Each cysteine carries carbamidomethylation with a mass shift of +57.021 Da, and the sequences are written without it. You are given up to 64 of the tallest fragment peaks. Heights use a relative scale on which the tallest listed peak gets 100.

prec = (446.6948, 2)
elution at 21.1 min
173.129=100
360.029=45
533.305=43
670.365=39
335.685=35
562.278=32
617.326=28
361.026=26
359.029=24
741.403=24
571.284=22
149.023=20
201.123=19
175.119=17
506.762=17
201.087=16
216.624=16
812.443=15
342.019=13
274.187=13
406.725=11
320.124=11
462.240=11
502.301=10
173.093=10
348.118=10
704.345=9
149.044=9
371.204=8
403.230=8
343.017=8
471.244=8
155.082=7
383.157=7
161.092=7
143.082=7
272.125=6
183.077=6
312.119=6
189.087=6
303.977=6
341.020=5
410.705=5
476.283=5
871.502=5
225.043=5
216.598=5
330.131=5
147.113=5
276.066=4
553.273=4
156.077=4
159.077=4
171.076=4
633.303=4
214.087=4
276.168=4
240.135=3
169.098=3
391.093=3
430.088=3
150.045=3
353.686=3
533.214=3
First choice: DCDVEVR
Est. probability: 90%
PTMs: only the fixed ones; Calculated monoisotopic mass: 891.3756 Da; Share of listed intensity explained: 10%; Cleavages seen: 5 of 6; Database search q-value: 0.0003; Source protein: Bis(5'-nucleosyl)-tetraphosphatase [asymmetrical] (NUDT2, Q29RJ1); Neutral mass: 891.375 Da
Annotated peaks: y1 at 175.12, y2 at 274.19, b2 at 276.07, b3 at 391.09, y3 at 403.23, y4 at 502.30, y5 at 617.33

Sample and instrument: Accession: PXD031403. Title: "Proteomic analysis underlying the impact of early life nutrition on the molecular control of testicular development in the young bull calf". The sample was taken from Bos taurus. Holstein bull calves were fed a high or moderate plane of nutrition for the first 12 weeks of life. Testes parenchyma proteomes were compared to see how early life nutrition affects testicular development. Conditions of this sample: material: testes parenchyma. Cleaved with trypsin. MS instrument: Q Exactive | fragmentation: HCD.